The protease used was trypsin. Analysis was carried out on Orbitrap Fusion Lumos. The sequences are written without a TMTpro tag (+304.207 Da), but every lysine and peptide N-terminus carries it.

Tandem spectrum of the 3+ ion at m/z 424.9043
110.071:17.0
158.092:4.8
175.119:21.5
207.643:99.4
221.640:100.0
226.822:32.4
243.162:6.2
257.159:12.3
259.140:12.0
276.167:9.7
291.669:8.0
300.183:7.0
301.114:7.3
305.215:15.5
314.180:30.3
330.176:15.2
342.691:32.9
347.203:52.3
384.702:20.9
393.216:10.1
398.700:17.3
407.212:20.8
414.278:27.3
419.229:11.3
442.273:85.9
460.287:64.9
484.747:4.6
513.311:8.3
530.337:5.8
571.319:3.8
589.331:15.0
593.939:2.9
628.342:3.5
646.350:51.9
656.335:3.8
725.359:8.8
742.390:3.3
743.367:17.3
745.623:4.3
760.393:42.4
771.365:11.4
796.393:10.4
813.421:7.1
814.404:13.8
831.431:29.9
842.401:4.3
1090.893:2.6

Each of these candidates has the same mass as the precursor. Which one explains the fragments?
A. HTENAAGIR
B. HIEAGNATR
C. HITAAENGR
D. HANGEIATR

Final answer: D, HANGEIATR. Ion types: b and y; matched: 4 for A, 6 for B, 4 for C and 16 for D.

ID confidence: 99%
Peak assignments: 110.07 imm(H), 158.09 y1-NH3, 175.12 y1, 221.64 b1^2, 257.16 b2^2, 259.14 y2-NH3, 276.17 y2, 301.11 internal-NGE, 305.22 intact tag, 314.18 b3^2, 330.18 y3-NH3, 342.69 b4^2, 347.20 y3, 398.70 b5-NH3^2, 407.21 b5^2, 414.28 a1, 419.23 precursor-NH3^3, 442.27 b1, 460.29 y4, 513.31 b2, 571.32 y5-H2O, 589.33 y5, 628.34 y6-H2O, 646.35 y6, 742.39 y7-H2O, 743.37 y7-NH3, 760.39 y7, 796.39 b5-NH3, 813.42 b5, 814.40 y8-NH3, 831.43 y8